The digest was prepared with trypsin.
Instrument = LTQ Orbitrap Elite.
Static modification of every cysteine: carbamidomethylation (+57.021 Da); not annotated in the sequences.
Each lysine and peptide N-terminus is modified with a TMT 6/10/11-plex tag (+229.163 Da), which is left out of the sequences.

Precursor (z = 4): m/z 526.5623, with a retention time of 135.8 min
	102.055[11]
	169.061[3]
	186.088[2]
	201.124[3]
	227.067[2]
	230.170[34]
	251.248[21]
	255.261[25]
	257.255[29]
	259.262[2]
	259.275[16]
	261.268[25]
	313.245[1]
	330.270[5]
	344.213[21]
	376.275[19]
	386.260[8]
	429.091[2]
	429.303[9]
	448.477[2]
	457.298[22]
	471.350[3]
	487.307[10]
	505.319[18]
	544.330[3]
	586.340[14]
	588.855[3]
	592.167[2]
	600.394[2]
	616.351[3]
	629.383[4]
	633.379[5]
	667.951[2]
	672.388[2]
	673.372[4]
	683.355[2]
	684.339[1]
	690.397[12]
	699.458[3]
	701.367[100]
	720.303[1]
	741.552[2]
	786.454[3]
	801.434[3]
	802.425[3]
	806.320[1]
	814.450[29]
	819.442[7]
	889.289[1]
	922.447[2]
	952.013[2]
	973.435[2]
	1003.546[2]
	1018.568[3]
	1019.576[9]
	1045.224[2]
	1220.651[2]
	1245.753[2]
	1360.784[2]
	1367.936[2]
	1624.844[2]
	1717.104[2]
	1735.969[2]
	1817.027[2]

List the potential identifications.
NLEDLIKEGQEK
Posterior probability: 99%

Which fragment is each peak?
376.275 → y1
505.319 → y2
633.379 → y3
690.397 → y4
819.442 → y5
588.855 → y6^2
344.213 → b1
457.298 → b2
586.340 → b3
701.367 → b4
814.450 → b5
487.307 → y2-H2O
616.351 → y3-NH3
672.388 → y4-H2O
673.372 → y4-NH3
801.434 → y5-H2O
683.355 → b4-H2O
684.339 → b4-NH3
429.303 → a2
786.454 → a5
186.088 → internal-GQ
471.350 → internal-IK
544.330 → internal-KEG
600.394 → internal-IKE
699.458 → internal-DLIK
102.055 → imm(E)
230.170 → whole tag

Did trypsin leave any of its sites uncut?
Yes, 1; the enzyme did not cut after K7.

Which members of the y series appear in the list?
y1, y2, y3, y4, y5 and y6.

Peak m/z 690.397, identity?
The identity of the m/z 690.397 peak is y4: the last 4 residues (GQEK), charge 1+.